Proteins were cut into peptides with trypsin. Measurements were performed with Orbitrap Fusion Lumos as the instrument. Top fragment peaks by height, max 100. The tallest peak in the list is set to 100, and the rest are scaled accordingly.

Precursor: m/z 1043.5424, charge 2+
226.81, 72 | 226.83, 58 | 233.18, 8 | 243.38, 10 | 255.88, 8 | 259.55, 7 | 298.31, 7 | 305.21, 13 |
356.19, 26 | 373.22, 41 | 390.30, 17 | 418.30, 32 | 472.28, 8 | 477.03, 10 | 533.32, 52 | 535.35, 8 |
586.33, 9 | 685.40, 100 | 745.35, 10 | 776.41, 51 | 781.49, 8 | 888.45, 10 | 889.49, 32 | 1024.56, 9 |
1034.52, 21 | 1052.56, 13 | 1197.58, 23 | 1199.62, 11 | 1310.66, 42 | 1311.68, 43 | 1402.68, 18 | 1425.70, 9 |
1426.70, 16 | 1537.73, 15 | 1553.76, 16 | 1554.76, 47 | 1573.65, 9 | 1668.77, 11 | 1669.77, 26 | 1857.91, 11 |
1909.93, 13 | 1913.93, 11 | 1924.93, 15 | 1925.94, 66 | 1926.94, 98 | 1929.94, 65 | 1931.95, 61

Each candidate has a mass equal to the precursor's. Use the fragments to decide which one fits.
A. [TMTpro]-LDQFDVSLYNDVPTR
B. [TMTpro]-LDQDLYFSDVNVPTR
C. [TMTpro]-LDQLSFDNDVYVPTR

B fits best. Matched ions (b and y): 7 for A, 16 for B and 7 for C.

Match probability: 0.99
Fragment annotation: [(685.40, "y(6)"), (533.32, "b(2)"), (776.41, "b(4)"), (1311.68, "y(11) isotope"), (1310.66, "y(11)"), (373.22, "y(3)"), (889.49, "b(5)"), (418.30, "b(1)"), (356.19, "y(3)-NH3"), (1197.58, "y(10)"), (1034.52, "y(9)"), (390.30, "a(1)"), (1553.76, "y(13)"), (1052.56, "b(6)"), (305.21, "whole tag"), (1668.77, "y(14)"), (1199.62, "b(7)"), (1024.56, "a(6)"), (1425.70, "y(12)"), (586.33, "y(5)"), (472.28, "y(4)")]